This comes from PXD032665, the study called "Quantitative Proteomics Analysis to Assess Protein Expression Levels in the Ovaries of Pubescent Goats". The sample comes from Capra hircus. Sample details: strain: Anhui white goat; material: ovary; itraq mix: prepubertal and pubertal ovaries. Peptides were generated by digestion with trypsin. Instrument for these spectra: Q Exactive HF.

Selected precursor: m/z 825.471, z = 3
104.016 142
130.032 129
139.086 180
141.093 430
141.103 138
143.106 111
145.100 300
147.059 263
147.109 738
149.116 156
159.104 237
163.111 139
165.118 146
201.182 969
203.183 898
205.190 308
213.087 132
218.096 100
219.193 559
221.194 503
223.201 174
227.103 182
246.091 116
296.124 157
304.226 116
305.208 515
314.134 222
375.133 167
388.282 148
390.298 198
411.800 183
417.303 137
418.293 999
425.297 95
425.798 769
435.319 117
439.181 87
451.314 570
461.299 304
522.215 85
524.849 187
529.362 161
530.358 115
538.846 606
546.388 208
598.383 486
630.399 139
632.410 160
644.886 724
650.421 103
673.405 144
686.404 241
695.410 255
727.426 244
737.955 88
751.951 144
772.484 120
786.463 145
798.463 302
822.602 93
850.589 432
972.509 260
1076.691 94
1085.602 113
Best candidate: (+304.21)-LK(+304.21)PEPDTLC(+71.04)AEFK(+304.21)
Posterior probability: 0.90
Other contenders: none found
Modified residues: an iTRAQ 8-plex tag on the N-terminus, an iTRAQ 8-plex tag on K2, propionamide on C9 and an iTRAQ 8-plex tag on K13
Calculated monoisotopic mass: 2473.4019 Da
Backbone bonds with an ion: 10 of 12
Marked peaks: y1 451.314, y2 598.383, y3 727.426, y4 798.463, y5 972.509, y6 1085.602, b1 418.293, b2 850.589, b2 2+ 425.798, b4 1076.691, b4 2+ 538.846, b6 2+ 644.886, b7 2+ 695.410, b8 2+ 751.951, b7-H2O 2+ 686.404, a1 390.298, a2 822.602, internal PDT-H2O 296.124, internal PDT 314.134, internal C(+71.04)AE 375.133, internal PEPD 439.181, intact tag 305.208